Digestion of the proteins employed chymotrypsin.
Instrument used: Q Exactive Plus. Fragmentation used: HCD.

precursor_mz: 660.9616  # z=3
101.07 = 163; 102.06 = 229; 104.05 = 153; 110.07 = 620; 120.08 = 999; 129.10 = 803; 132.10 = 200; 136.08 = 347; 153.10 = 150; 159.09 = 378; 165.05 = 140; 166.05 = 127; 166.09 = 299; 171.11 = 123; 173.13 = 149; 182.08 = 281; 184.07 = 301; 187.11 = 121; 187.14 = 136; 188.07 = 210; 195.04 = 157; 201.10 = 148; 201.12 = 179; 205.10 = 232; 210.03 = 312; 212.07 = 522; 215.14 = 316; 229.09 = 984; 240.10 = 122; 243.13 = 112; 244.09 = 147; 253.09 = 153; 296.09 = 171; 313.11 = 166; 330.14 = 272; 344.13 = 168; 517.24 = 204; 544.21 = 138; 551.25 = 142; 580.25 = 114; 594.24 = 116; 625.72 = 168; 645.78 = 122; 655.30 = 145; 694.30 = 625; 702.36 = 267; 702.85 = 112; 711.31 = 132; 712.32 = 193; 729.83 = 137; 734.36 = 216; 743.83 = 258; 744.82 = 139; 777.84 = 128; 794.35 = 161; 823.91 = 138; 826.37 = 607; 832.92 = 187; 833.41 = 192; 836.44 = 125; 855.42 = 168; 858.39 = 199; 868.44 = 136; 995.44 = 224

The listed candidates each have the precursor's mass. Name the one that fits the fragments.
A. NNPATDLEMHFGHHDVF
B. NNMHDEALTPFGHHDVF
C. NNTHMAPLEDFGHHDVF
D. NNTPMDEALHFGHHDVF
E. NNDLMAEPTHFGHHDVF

Select D (NNTPMDEALHFGHHDVF).

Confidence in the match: 0.99
Ion assignments: 102.06 is immonium E, 104.05 is immonium M, 110.07 is immonium H, 120.08 is immonium F, 166.09 is y1, 212.07 is b2-17, 229.09 is b2, 313.11 is b3-17, 330.14 is b3, 344.13 is int PMD, 517.24 is y4, 544.21 is int PMDEA, 551.25 is y14^3, 711.31 is y6, 712.32 is y12^2, 777.84 is y13^2, 826.37 is y14^2, 858.39 is y7, 995.44 is y8